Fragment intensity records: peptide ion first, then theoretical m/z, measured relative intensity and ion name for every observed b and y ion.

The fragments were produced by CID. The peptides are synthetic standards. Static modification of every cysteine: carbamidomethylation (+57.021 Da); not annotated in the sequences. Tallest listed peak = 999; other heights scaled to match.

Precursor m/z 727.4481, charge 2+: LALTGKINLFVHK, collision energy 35
284.17 204 y2
298.21 41 b3
383.24 122 y3
399.26 102 b4
435.76 41 y7^2
456.28 122 b5
499.81 61 y8^2
528.32 122 y9^2
530.31 285 y4
536.33 61 b10^2
578.85 469 y10^2
584.38 184 b6
585.87 82 b11^2
635.39 714 y11^2
643.39 143 y5
654.40 999 b12^2
670.91 408 y12^2
697.46 428 b7
757.44 306 y6
811.50 143 b8
870.52 550 y7
924.59 224 b9
998.61 184 y8
1055.64 408 y9
1071.66 184 b10
1156.68 306 y10
1170.72 693 b11
1269.77 61 y11
1307.78 163 b12

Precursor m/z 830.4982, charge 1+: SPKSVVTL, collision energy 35
313.19 60 b3
400.22 40 b4
499.29 180 b5
598.36 999 b6
646.41 450 y6
699.40 679 b7
743.47 20 y7

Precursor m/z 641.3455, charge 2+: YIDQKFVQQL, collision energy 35
260.16 200 y2
277.15 260 b2
388.22 200 y3
392.18 120 b3
445.76 10 y7^2
487.29 70 y4
503.27 150 y8^2
511.77 120 b8^2
520.24 250 b4
559.81 20 y9^2
575.80 999 b9^2
634.36 70 y5
648.34 100 b5
762.45 160 y6
795.40 140 b6
890.51 100 y7
894.47 709 b7
1005.54 849 y8
1022.53 589 b8
1150.59 20 b9

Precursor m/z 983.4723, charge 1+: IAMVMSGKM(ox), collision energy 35
294.15 30 y2
316.17 30 b3
351.17 40 y3
415.24 110 b4
438.20 230 y4
546.28 140 b5
569.24 240 y5
633.31 230 b6
668.31 190 y6
690.33 290 b7
799.35 160 y7
818.43 999 b8
870.39 30 y8

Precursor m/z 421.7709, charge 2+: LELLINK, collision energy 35
243.13 490 b2
244.17 40 y4^2
261.16 40 y2
356.22 100 b3
374.24 120 y3
469.30 60 b4
487.32 140 y4
582.39 40 b5
600.41 999 y5
696.43 10 b6
729.45 70 y6